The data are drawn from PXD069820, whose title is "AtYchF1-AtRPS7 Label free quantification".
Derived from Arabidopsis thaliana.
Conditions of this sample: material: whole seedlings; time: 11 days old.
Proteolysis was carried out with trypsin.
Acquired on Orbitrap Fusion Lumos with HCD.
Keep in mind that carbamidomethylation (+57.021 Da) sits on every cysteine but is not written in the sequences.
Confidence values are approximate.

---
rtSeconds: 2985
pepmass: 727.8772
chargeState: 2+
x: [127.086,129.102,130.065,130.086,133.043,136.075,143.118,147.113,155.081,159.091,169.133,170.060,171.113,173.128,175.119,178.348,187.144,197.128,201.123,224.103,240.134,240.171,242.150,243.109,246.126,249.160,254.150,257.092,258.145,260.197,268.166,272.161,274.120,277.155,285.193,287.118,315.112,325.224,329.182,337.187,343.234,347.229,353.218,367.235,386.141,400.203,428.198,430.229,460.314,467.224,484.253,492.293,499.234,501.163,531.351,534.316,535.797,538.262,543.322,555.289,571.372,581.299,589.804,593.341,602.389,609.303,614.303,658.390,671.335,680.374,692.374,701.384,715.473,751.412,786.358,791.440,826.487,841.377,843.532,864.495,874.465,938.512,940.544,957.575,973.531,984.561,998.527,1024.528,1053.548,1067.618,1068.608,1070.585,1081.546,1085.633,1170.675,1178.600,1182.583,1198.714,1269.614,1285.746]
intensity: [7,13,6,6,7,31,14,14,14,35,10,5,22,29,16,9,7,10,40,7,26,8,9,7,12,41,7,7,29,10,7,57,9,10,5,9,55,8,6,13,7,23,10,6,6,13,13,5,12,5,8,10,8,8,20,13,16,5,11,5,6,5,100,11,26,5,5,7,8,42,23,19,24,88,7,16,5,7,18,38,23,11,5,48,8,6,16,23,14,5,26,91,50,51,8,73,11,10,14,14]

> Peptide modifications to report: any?
None.

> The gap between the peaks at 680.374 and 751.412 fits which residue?
The gap amounts to 71.038; the matching residue is alanine (A) at residue mass 71.037.

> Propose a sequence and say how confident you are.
{"LYPGCIASTGLFR": "99%"}

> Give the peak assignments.
y1 175.119; y4 492.293; y5 593.341; y6 680.374; y7 751.412; y8 864.495; y9 1024.528; y10 1081.546; y11 1178.600; y11^2+ 589.804; y12^2+ 671.335; b2 277.155; a2 249.160; int. IAS-H2O 254.150; int. IAS 272.161; int. PGC 315.112; int. PGCI 428.198; int. PGCIA 499.234; Imm-C(cam) 133.043; Imm-Y 136.075

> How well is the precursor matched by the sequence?
theoretical_mz=727.8767; error=+0.7 ppm.

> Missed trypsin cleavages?
Missed cleavages: none.

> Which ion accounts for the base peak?
Peak at m/z 589.804, assigned y11^2+: the last 11 residues (PGCIASTGLFR), charge 2+.

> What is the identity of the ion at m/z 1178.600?
m/z 1178.600 corresponds to y11, i.e. the last 11 residues (PGCIASTGLFR), charge 1+.